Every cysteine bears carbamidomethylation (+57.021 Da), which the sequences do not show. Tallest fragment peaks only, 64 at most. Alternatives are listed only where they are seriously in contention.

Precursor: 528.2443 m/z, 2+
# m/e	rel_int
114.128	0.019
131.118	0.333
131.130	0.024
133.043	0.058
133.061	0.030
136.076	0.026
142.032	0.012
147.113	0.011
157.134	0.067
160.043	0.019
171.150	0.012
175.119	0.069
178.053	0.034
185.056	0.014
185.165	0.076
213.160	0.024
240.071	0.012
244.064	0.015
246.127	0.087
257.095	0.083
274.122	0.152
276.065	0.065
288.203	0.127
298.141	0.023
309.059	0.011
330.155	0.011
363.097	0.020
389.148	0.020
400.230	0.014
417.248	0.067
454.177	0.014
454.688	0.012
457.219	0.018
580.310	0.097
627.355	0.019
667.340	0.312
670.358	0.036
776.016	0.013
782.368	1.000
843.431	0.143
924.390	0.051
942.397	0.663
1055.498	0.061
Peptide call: LCDSYEIR, probability 99%
Formula: C44H70N12O16S
Calculated mass: 1054.4753 Da
Mass error: -1.2 ppm
Intensity explained: 71%
Source protein: Heterogeneous nuclear ribonucleoprotein R (HNRNPR, O43390)
Protein's organism: Homo sapiens
Neutral mass: 1054.474 Da
Peak annotations:
* 133.043 = C(cam) immonium
* 136.076 = Y immonium
* 175.119 = y1
* 246.127 = a2
* 274.122 = b2
* 276.065 = internal CD
* 288.203 = y2
* 363.097 = internal CDS
* 389.148 = b3
* 417.248 = y3
* 580.310 = y4
* 667.340 = y5
* 782.368 = y6
* 924.390 = y7-H2O
* 942.397 = y7

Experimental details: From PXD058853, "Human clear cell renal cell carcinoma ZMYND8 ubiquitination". organism=Homo sapiens. Experimental condition: strain: HEK293T; material: cell lysate immunoprecipitate; genotype: overexpression of tagged ZMYND8, ubiquitin and SPOP. Digestion: trypsin. Spectra from LTQ Orbitrap Elite. Peaks come from MaxQuant's processed lists, in which most multiply charged fragments are given as 1+.